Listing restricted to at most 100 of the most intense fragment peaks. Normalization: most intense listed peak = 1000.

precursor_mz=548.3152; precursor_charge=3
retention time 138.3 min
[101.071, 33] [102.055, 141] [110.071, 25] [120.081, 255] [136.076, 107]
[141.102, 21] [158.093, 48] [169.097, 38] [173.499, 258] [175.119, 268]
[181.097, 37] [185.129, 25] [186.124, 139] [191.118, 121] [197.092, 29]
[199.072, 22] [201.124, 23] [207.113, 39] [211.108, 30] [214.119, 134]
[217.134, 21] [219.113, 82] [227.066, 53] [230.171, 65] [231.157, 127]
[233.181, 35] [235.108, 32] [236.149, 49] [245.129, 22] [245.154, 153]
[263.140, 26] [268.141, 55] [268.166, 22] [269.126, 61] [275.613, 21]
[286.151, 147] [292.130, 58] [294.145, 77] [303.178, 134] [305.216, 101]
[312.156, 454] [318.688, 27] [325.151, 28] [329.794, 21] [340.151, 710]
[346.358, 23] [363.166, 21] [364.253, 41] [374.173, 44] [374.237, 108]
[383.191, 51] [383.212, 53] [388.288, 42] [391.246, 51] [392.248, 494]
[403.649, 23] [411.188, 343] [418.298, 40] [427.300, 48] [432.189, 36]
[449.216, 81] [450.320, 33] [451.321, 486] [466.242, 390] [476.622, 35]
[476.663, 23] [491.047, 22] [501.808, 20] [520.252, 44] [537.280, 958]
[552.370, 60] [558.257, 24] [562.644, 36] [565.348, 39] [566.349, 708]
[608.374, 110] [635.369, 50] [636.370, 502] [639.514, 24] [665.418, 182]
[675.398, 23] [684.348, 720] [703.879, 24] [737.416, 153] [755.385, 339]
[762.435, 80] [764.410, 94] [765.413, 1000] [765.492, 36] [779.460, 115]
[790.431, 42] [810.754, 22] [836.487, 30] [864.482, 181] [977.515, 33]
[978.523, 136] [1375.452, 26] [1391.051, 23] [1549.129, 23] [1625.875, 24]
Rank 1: [TMTpro]-SPFEVNVDK[TMTpro]
Assignment confidence: confident
Elemental formula: C62[13C]14H121N13[15N]4O22
Calculated mass: 1641.9223 Da
Explained intensity: 37%
Bonds covered: 7 of 8
Observed mass: 1641.924 Da
Residues whose order the peaks leave open: P2-F3
Interpreted peaks:
imm(E): 102.055
imm(F): 120.081
intact tag: 305.216
a1: 364.253
internal PFE: 374.173
b1: 392.248
y1: 451.321
y2: 566.349
a3: 608.374
b3: 636.370
y3: 665.418
a4: 737.416
y4-NH3: 762.435
b4: 765.413
y4: 779.460
a5: 836.487
b5: 864.482
b6: 978.523

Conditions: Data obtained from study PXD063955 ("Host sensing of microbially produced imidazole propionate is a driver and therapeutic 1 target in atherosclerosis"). Material from Mus musculus was analysed. The proteins had been digested by trypsin. MS/MS on Orbitrap Fusion, fragmentation by HCD.